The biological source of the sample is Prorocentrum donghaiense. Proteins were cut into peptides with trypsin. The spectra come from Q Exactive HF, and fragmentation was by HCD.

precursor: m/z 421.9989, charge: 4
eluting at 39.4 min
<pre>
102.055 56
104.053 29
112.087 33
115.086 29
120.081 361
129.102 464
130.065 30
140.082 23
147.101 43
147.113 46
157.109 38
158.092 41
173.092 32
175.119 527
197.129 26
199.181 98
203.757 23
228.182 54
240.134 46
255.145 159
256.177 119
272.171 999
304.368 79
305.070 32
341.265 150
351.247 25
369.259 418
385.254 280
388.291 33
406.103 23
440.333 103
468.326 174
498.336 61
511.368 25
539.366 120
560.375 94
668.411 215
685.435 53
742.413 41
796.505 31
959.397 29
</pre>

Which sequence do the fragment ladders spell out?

The precursor's neutral mass is 1683.966 Da, given m/z 421.9989 and charge 4+.

Reading from the C-terminal end, the y series starts at water plus a proton (19.018):
y1 175.119: +156.101 = R
y2 272.171: +97.052 = P
y3 385.254: +113.083 = L/I
y4 498.336: +113.082 = L/I
y6 742.413: +244.077 = a mass that would fit D + E, or M(+15.99) + P
From the final y ion to the full peptide (MH+): 942.56 = an unread stretch

b fragments, read from the N-terminus, starting with one proton (1.007):
b2 256.177: +255.170 = a mass that would fit R + V
b3 369.259: +113.082 = L/I
b4 468.326: +99.067 = V
b5 539.366: +71.040 = A
b6 668.411: +129.045 = E
b7 796.505: +128.094 = K

Across the two ladders, b 796.505 to the complement of y 742.413: 147.06 = F

These steps get as far as {255.170}LVAEKF{244.077}LLPR, leaving the gaps open. Any L could be I.

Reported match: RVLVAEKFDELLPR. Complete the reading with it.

The gap of 255.170 is RV, calculated 255.170.
The gap of 244.077 is DE, calculated 244.070.
The peptide's calculated mass is 1683.967 Da.

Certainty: 0.99
Assignments:
- 175.119: y1
- 272.171: y2
- 385.254: y3
- 498.336: y4
- 742.413: y6
- 256.177: b2
- 369.259: b3
- 468.326: b4
- 539.366: b5
- 668.411: b6
- 796.505: b7
- 157.109: y1-H2O
- 158.092: y1-NH3
- 255.145: y2-NH3
- 120.081: b2-NH3^2+
- 351.247: b3-H2O
- 228.182: a2
- 341.265: a3
- 440.333: a4
- 511.368: a5
- 102.055: Imm-E
- 112.087: Imm-R-NH3